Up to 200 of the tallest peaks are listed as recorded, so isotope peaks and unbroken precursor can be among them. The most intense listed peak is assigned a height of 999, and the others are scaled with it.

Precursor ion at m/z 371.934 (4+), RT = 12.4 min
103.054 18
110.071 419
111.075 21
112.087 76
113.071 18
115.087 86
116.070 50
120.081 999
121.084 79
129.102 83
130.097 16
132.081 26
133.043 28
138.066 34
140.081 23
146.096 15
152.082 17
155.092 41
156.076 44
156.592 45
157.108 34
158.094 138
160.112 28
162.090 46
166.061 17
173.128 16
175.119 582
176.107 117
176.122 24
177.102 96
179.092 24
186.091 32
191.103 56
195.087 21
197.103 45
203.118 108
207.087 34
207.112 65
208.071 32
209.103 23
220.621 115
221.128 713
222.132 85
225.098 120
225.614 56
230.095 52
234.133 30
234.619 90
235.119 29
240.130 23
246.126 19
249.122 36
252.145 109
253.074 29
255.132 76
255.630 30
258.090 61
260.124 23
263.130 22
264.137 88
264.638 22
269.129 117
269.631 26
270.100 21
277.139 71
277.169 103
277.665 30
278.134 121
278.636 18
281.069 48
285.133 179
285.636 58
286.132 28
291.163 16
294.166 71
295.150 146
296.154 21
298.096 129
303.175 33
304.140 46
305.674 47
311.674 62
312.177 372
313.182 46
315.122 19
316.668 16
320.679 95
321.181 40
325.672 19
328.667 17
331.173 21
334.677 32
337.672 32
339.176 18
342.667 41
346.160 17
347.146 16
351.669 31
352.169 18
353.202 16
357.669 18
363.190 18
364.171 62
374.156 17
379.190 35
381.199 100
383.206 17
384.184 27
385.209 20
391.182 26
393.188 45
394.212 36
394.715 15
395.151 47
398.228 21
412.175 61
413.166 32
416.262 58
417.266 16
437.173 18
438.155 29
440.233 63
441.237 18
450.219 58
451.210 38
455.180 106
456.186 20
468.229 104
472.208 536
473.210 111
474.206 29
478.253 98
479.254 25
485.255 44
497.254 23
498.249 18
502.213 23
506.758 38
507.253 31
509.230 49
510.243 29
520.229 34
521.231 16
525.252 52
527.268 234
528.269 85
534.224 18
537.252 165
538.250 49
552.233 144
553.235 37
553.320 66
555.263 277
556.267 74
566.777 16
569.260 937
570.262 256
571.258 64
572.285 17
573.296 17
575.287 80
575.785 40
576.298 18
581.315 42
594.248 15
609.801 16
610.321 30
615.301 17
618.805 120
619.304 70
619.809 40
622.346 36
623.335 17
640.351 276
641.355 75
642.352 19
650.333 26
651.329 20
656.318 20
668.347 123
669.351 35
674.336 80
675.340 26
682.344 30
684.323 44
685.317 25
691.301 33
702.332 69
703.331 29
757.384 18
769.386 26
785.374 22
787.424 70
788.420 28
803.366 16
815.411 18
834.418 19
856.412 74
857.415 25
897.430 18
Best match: TFSHRSSLPC(cam)HR
Probability: 99%
Mods: carbamidomethylation on C10
Formula: C62H97N23O18S
Calculated mass: 1483.7103 Da
Precursor neutral mass: 1483.707 Da
Order taken from the database: T1-F2
Matched peaks: 110.071 [Imm-H], 111.075 [Imm-H M+1], 112.087 [Imm-R-NH3], 120.081 [Imm-F], 121.084 [Imm-F M+1], 133.043 [Imm-C(cam)], 156.592 [y2 2+], 157.108 [y1-H2O], 158.094 [y1-NH3], 175.119 [y1], 176.122 [y1 M+1], 197.103 [SH-CO internal], 207.087 [SH-H2O internal], 221.128 [a2], 222.132 [a2 M+1], 225.098 [SH internal], 230.095 [PC(cam)-CO internal], 249.122 [b2], 258.090 [PC(cam) internal], 270.100 [C(cam)H-CO internal], 285.133 [y4 2+], 285.636 [y4 2+ M+1], 294.166 [y2-H2O], 295.150 [y2-NH3], 296.154 [y2-NH3 M+1], 298.096 [C(cam)H internal], 312.177 [y2], 313.182 [y2 M+1], 331.173 [RSS internal], 363.190 [SHR-H2O internal], 381.199 [SHR internal], 385.209 [SSLP internal], 393.188 [b7-H2O 2+], 395.151 [PC(cam)H internal], 450.219 [b8-NH3 2+], 455.180 [y3-NH3], 456.186 [y3-NH3 M+1], 468.229 [SHRS internal], 472.208 [y3], 473.210 [y3 M+1], 506.758 [y8 2+], 528.269 [FSHR internal], 552.233 [y4-NH3], 553.235 [y4-NH3 M+1], 566.777 [y9-NH3 2+], 569.260 [y4], 570.262 [y4 M+1], 575.287 [y9 2+], 575.785 [y9 2+ M+1], 609.801 [y10-H2O 2+], 618.805 [y10 2+], 619.304 [y10 2+ M+1], 619.809 [y10 2+ M+2], 682.344 [y5], 785.374 [b7-H2O], 856.412 [y7], 857.415 [y7 M+1]

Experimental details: Sample details: run type: standard. The fragmentation method was HCD. Sample: chemically synthesised peptides.